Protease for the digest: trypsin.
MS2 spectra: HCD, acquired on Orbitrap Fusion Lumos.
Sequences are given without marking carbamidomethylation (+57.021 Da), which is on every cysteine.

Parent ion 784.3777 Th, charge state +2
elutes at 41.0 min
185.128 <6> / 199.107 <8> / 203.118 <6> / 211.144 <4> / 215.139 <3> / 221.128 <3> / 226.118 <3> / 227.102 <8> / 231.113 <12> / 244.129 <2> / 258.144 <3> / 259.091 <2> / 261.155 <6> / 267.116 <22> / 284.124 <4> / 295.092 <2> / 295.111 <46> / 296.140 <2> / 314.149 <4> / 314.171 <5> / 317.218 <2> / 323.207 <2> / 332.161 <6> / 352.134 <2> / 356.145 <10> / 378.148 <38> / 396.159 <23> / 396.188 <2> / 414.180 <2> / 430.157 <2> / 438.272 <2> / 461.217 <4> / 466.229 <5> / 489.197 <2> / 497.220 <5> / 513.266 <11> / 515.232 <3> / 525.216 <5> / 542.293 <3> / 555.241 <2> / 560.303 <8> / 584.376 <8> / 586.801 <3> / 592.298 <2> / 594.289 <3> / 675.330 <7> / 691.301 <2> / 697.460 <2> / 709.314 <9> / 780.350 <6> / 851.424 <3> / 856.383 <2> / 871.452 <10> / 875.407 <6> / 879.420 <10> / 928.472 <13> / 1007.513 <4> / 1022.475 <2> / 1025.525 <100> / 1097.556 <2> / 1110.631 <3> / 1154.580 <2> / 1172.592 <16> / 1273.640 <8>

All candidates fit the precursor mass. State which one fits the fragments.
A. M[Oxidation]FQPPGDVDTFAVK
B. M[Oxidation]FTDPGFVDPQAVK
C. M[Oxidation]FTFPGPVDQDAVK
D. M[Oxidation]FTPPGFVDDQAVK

C

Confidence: 99%
Fragment assignments:
mz,ion
317.218,y(3)
560.303,y(5)
675.330,y(6)
871.452,y(8)
928.472,y(9)
1025.525,y(10)
513.266,y(10)++
1172.592,y(11)
586.801,y(11)++
1273.640,y(12)
295.111,b(2)
396.159,b(3)
542.293,y(5)-H2O
1007.513,y(10)-H2O
1154.580,y(11)-H2O
231.113,b(2)-CH4SO
332.161,b(3)-CH4SO
378.148,b(3)-H2O
525.216,b(4)-H2O
875.407,b(8)-H2O
267.116,a(2)
396.188,internal-FTF
430.157,internal-DQDA
466.229,internal-PGPVD
555.241,internal-PVDQD
594.289,internal-PGPVDQ